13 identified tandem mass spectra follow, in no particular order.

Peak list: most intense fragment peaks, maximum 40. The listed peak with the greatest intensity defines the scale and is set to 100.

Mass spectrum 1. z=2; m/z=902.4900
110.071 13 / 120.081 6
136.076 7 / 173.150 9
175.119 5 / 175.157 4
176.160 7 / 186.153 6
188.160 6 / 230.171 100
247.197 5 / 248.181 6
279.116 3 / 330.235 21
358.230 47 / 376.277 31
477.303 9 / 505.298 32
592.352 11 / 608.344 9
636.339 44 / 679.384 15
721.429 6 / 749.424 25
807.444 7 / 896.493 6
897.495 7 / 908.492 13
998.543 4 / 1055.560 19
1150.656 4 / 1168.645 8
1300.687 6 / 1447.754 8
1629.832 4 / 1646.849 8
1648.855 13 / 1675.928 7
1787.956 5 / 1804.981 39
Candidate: (tmt)-QFMIFTQSSEK(tmt)
Posterior probability: 0.99
Not ruled out: none
Marked peaks: 376.277 (y1) | 592.352 (y3) | 679.384 (y4) | 807.444 (y5) | 908.492 (y6) | 1055.560 (y7) | 1168.645 (y8) | 358.230 (b1) | 505.298 (b2) | 636.339 (b3) | 749.424 (b4) | 896.493 (b5) | 330.235 (a1) | 477.303 (a2) | 608.344 (a3) | 721.429 (a4) | 279.116 (int. FM) | 120.081 (F immonium) | 230.171 (intact tag)

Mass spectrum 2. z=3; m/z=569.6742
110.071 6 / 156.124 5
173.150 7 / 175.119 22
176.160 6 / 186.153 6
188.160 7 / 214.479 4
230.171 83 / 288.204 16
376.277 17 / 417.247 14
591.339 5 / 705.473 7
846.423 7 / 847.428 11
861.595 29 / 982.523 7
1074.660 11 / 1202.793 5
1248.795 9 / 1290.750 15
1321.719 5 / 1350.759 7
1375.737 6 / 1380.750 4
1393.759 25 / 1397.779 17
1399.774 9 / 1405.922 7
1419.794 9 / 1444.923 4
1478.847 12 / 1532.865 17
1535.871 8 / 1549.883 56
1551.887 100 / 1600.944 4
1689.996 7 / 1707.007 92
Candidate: (ac)-MEAK(tmt)DQK(tmt)K(tmt)
Posterior probability: 0.90
Not ruled out: none
Marked peaks: 376.277 (y1) | 861.595 (y3) | 846.423 (b5) | 1707.007 (precursor) | 230.171 (intact tag)

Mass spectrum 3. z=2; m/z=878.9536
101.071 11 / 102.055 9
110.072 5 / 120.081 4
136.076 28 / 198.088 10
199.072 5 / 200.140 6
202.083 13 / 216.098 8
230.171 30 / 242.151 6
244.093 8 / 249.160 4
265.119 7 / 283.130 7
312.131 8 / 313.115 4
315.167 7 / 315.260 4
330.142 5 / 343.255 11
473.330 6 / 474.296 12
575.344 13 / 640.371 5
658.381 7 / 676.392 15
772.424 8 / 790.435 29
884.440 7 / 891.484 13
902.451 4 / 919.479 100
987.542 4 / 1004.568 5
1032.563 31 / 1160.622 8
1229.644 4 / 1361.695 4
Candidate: (tmt)-LMTTNEIQSNIYT
Posterior probability: 0.99
Not ruled out: none
Marked peaks: 283.130 (y2) | 343.255 (b1) | 474.296 (b2) | 575.344 (b3) | 676.392 (b4) | 790.435 (b5) | 919.479 (b6) | 1032.563 (b7) | 1160.622 (b8) | 1361.695 (b10) | 102.055 (y1-H2O) | 265.119 (y2-H2O) | 658.381 (b4-H2O) | 772.424 (b5-H2O) | 902.451 (b6-NH3) | 1229.644 (b9-H2O) | 315.260 (a1) | 891.484 (a6) | 1004.568 (a7) | 198.088 (int. TN-H2O) | 202.083 (int. SN) | 216.098 (int. TN) | 242.151 (int. IQ) | 244.093 (int. NE) | 312.131 (int. QSN-H2O) | 315.167 (int. SNI) | 330.142 (int. QSN) | 101.071 (Q immonium) | 136.076 (Y immonium) | 230.171 (intact tag)

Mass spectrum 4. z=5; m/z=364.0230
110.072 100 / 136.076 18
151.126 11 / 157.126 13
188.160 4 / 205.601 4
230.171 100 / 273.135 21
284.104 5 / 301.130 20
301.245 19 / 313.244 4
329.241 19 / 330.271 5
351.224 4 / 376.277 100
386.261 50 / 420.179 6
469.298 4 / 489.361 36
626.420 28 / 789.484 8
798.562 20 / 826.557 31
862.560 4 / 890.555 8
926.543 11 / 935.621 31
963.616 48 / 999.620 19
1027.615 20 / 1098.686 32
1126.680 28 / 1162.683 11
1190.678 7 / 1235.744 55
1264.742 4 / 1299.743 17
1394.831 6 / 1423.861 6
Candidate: (tmt)-VGM(ox)K(tmt)HYHLK(tmt)
Posterior probability: 0.99
Not ruled out: none
Marked peaks: 376.277 (y1) | 489.361 (y2) | 626.420 (y3) | 789.484 (y4) | 926.543 (y5) | 329.241 (b1) | 386.261 (b2) | 890.555 (b4) | 1027.615 (b5) | 1190.678 (b6) | 1423.861 (y8-CH4SO) | 469.298 (b3-CH4SO) | 826.557 (b4-CH4SO) | 963.616 (b5-CH4SO) | 1126.680 (b6-CH4SO) | 301.245 (a1) | 862.560 (a4) | 999.620 (a5) | 1162.683 (a6) | 351.224 (precursor-CH4SO(5+)) | 273.135 (int. HY-CO) | 301.130 (int. HY) | 110.072 (H immonium) | 136.076 (Y immonium) | 230.171 (intact tag)

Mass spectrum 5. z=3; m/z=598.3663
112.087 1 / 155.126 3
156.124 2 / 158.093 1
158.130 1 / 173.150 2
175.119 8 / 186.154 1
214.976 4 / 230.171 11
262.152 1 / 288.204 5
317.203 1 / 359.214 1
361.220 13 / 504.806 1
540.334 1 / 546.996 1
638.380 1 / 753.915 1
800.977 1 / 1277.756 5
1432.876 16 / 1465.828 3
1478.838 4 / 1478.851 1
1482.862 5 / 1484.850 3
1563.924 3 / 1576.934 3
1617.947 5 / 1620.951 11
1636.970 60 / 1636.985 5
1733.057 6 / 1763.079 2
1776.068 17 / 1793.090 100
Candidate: (tmt)-SSK(tmt)QAK(tmt)DVSR
Posterior probability: 0.90
Not ruled out: none
Marked peaks: 175.119 (y1) | 262.152 (y2) | 361.220 (y3) | 317.203 (b1) | 1432.876 (b7) | 158.093 (y1-NH3) | 1793.090 (precursor) | 112.087 (R-NH3 immonium) | 230.171 (intact tag)

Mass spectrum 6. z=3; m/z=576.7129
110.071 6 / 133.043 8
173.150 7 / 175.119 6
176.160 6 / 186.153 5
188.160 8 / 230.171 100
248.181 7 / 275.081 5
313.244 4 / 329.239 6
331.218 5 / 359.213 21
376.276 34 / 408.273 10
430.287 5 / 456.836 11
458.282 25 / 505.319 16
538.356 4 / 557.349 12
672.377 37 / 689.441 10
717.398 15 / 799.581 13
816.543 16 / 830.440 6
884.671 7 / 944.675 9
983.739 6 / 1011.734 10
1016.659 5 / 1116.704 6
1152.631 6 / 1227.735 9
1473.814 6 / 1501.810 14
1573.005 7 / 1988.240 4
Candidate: (tmt)-VLK(tmt)LVPEK(tmt)D
Posterior probability: 0.90
Not ruled out: none
Marked peaks: 717.398 (y4) | 329.239 (b1) | 799.581 (b3) | 456.836 (b4(2+)) | 1011.734 (b5) | 983.739 (a5) | 230.171 (intact tag)

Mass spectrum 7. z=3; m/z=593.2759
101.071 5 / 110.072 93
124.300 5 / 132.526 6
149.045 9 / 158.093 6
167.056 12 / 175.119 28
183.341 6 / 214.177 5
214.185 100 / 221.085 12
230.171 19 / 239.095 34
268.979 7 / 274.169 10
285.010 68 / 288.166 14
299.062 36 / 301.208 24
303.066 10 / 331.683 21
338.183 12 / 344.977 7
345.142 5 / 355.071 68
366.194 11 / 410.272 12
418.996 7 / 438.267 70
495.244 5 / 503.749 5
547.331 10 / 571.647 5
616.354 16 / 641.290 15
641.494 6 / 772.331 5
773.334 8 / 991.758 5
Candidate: (tmt)-AHHSSQEMSSEYR
Posterior probability: 0.99
Not ruled out: none
Marked peaks: 175.119 (y1) | 338.183 (y2) | 641.290 (y5) | 772.331 (y6) | 301.208 (b1) | 438.267 (b2) | 288.166 (b3(2+)) | 331.683 (b4(2+)) | 503.749 (b7(2+)) | 158.093 (y1-NH3) | 366.194 (b5-H2O(2+)) | 410.272 (a2) | 547.331 (a3) | 345.142 (int. SQE) | 101.071 (Q immonium) | 110.072 (H immonium) | 230.171 (intact tag)

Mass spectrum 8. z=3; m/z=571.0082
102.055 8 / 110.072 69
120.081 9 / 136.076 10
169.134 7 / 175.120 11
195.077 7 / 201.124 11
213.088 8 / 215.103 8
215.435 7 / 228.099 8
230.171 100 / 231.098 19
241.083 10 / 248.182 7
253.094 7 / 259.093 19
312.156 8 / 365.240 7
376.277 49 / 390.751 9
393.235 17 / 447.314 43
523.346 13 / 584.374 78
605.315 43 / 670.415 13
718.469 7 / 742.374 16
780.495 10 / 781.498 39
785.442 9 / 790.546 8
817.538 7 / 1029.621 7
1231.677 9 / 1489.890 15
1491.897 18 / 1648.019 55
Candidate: (tmt)-K(tmt)MVEM(ox)LEK(tmt)
Posterior probability: 0.90
Not ruled out: none
Marked peaks: 376.277 (y1) | 718.469 (b2) | 817.538 (b3) | 1029.621 (b5-CH4SO) | 102.055 (E immonium) | 230.171 (intact tag)

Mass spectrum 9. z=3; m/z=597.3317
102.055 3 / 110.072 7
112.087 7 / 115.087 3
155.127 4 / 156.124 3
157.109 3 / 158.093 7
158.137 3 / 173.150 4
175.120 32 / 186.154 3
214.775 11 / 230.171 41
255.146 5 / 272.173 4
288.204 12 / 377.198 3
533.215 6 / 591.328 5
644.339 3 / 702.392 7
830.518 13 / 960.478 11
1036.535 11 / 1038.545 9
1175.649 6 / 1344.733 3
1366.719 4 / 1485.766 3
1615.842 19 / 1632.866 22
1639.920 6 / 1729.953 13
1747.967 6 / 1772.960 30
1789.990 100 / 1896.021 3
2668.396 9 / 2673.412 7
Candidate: (tmt)-K(tmt)QDEEERELR
Posterior probability: 0.90
Not ruled out: none
Marked peaks: 175.120 (y1) | 288.204 (y2) | 702.392 (y5) | 960.478 (y7) | 830.518 (b3) | 157.109 (y1-H2O) | 158.093 (y1-NH3) | 1485.766 (b8-NH3) | 591.328 (precursor-H2O(3+)) | 1789.990 (precursor) | 102.055 (E immonium) | 112.087 (R-NH3 immonium) | 230.171 (intact tag)

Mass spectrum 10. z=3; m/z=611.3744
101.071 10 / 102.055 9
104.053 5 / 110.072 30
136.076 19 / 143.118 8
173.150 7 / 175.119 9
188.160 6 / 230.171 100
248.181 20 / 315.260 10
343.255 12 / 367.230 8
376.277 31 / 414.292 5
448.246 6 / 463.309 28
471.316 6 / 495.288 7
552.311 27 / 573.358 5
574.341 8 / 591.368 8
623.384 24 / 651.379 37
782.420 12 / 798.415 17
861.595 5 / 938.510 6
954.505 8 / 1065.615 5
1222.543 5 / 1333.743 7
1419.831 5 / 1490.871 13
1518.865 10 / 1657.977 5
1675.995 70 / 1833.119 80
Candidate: (tmt)-IAGLEEEK(tmt)QK(tmt)
Posterior probability: 0.90
Not ruled out: none
Marked peaks: 376.277 (y1) | 861.595 (y3) | 343.255 (b1) | 414.292 (b2) | 471.316 (b3) | 315.260 (a1) | 101.071 (Q immonium) | 102.055 (E immonium) | 230.171 (intact tag)

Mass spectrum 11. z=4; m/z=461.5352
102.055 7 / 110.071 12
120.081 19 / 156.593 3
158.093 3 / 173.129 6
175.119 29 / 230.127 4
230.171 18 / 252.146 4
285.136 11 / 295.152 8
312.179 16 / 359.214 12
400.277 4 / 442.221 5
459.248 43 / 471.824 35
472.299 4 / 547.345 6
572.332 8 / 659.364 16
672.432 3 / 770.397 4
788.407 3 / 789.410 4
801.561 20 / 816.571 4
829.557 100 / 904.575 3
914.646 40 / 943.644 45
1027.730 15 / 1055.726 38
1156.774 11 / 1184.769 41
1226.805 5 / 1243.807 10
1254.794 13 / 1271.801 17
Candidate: (tmt)-ELK(tmt)LLESIFHR
Posterior probability: 0.99
Not ruled out: none
Marked peaks: 175.119 (y1) | 312.179 (y2) | 156.593 (y2(2+)) | 459.248 (y3) | 230.127 (y3(2+)) | 572.332 (y4) | 659.364 (y5) | 788.407 (y6) | 359.214 (b1) | 472.299 (b2) | 829.557 (b3) | 471.824 (b4(2+)) | 1055.726 (b5) | 1184.769 (b6) | 1271.801 (b7) | 158.093 (y1-NH3) | 295.152 (y2-NH3) | 442.221 (y3-NH3) | 770.397 (y6-H2O) | 801.561 (a3) | 1027.730 (a5) | 1156.774 (a6) | 1243.807 (a7) | 285.136 (int. FH) | 102.055 (E immonium) | 110.071 (H immonium) | 120.081 (F immonium) | 230.171 (intact tag)

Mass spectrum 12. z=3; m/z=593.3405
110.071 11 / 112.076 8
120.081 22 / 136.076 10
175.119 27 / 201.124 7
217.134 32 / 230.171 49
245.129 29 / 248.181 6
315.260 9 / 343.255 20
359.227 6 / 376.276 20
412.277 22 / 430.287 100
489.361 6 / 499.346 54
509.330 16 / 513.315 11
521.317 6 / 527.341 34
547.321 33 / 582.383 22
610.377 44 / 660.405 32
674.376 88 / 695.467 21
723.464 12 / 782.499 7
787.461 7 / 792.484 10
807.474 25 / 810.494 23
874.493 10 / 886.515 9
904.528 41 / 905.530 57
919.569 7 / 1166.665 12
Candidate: (tmt)-ISPM(ox)LSPFISSVVR
Posterior probability: 0.99
Not ruled out: none
Marked peaks: 175.119 (y1) | 547.321 (y5) | 660.405 (y6) | 807.474 (y7) | 904.528 (y8) | 343.255 (b1) | 430.287 (b2) | 527.341 (b3) | 674.376 (b4) | 787.461 (b5) | 874.493 (b6) | 886.515 (y8-H2O) | 412.277 (b2-H2O) | 509.330 (b3-H2O) | 610.377 (b4-CH4SO) | 723.464 (b5-CH4SO) | 810.494 (b6-CH4SO) | 315.260 (a1) | 499.346 (a3) | 201.124 (int. LS) | 217.134 (int. PF-CO) | 245.129 (int. PF) | 120.081 (F immonium) | 230.171 (intact tag)

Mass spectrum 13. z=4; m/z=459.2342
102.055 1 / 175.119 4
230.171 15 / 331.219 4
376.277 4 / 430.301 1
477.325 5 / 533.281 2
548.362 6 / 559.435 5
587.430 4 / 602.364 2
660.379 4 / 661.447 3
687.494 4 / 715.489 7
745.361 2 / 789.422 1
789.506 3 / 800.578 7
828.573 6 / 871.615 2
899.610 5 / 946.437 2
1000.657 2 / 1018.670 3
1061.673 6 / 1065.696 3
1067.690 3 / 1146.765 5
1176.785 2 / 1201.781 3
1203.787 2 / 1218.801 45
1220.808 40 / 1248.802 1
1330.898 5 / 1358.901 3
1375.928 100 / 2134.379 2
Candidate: (tmt)-TLTDEVNSPDSDRR
Posterior probability: 0.90
Not ruled out: none
Marked peaks: 175.119 (y1) | 533.281 (y4) | 745.361 (y6) | 946.437 (y8) | 331.219 (b1) | 660.379 (b4) | 789.422 (b5) | 102.055 (E immonium) | 230.171 (intact tag)

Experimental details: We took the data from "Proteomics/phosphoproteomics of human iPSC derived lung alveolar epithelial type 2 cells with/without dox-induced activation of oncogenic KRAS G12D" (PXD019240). The analysed material came from Homo sapiens. Protein cleavage by trypsin. Acquired on Q Exactive HF-X. Fragments with a clear isotope pattern were recalculated as singly charged ions.